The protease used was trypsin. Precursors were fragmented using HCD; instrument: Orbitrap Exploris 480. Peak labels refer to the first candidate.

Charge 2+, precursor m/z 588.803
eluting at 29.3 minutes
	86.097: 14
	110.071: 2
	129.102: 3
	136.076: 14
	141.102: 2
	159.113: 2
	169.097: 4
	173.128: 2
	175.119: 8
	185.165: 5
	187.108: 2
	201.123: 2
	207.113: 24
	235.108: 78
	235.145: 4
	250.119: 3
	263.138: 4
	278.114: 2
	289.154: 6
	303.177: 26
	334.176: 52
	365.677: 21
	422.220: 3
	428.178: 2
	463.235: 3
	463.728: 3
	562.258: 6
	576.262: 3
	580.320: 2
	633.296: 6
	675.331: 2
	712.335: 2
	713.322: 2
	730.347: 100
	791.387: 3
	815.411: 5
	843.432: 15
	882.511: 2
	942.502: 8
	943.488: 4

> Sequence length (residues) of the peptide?
11 amino acid residues.

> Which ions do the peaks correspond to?
175.119 is y1 +R, 303.177 is y2 +Q, 562.258 is y5 +SGD, 633.296 is y6 +A, 730.347 is y7 +P, 365.677 is y7++, 843.432 is y8 +L, 422.220 is y8++, 942.502 is y9 +V, 235.108 is b2 +AY, 334.176 is b3 +V, 712.335 is y7-H2O, 713.322 is y7-NH3, 207.113 is a2, 141.102 is internal PA-CO, 169.097 is internal PA, 235.145 is internal YV-CO, 263.138 is internal YV, 428.178 is internal PASGD, 86.097 is imm. L/I, 136.076 is imm. Y

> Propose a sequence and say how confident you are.
  AYVLPASGDQR (confidence 99%)

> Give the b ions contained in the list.
b2 and b3.

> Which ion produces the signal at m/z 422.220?
The peak at m/z 422.220 comes from y8++, that is, the last 8 residues (LPASGDQR), charge 2+.

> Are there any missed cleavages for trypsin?
None.

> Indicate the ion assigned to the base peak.
m/z 730.347 is assigned as y7, that is, the last 7 residues (PASGDQR), charge 1+.